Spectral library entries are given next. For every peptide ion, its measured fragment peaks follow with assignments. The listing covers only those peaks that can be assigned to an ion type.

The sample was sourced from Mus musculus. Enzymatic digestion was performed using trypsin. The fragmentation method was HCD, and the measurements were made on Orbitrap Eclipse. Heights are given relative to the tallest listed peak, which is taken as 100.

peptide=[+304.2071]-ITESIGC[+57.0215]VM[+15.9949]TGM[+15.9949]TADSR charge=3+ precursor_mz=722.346
175.12=36 = y1;262.15=75 = y2;305.21=47 = whole tag
390.30=16 = a1;418.30=35 = b1;519.35=19 = b2
549.26=20 = y5;648.39=45 = b3;689.32=47 = y7-CH4SO
717.41=50 = b4-H2O;735.42=100 = b4;753.32=15 = y7
790.37=29 = y8-CH4SO;848.51=33 = b5;854.36=23 = y8
905.53=33 = b6;937.41=48 = y9-CH4SO;1001.40=27 = y9
1036.48=19 = y10-CH4SO;1065.56=19 = b7
Estimated probability: 99%

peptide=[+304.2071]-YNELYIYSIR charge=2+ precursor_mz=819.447
136.08=53 = immonium Y;158.09=13 = y1-NH3;175.12=78 = y1
271.18=23 = y2-NH3;305.21=28 = whole tag;339.16=12 = internal-NEL-H2O
357.18=28 = internal-NEL;375.23=21 = y3;440.28=21 = a1
468.28=27 = b1;520.24=23 = internal-NELY;538.30=30 = y4
651.39=21 = y5;711.36=72 = b3;796.46=15 = a4
810.44=16 = prec-H2O^2+;814.45=35 = y6;824.45=97 = b4
927.53=80 = y7;987.51=100 = b5;1056.57=23 = y8
1100.60=40 = b6;1153.59=22 = y9-NH3;1170.61=48 = y9
Estimated probability: 99%

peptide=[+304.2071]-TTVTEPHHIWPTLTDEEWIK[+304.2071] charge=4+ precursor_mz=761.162
110.07=4 = immonium H;159.09=53 = immonium W;217.08=4 = internal-TD
245.08=4 = internal-DE;305.21=5 = whole tag;346.13=3 = internal-TDE
451.32=100 = y1;507.31=4 = b2;528.27=5 = internal-PTLTD
535.29=5 = b11^3+;535.79=16 = b7^2+;564.40=58 = y2
604.32=38 = b8^2+;606.38=4 = b3;660.87=44 = b9^2+
678.69=4 = b15^3+;679.43=5 = a4;707.43=5 = b4
750.48=16 = y3;753.91=45 = b10^2+;818.46=5 = b5-H2O
836.47=22 = b5;843.95=23 = b12-H2O^2+;852.96=9 = b12^2+
879.53=5 = y4;900.49=6 = b13-H2O^2+;909.50=5 = b13^2+
951.01=6 = b14-H2O^2+;1017.53=17 = b15^2+;1042.59=4 = a7
1070.58=19 = b7;1082.05=15 = b16^2+;1146.58=36 = b17^2+
1207.64=10 = b8;1320.72=11 = b9;1506.80=6 = b10
Estimated probability: 99%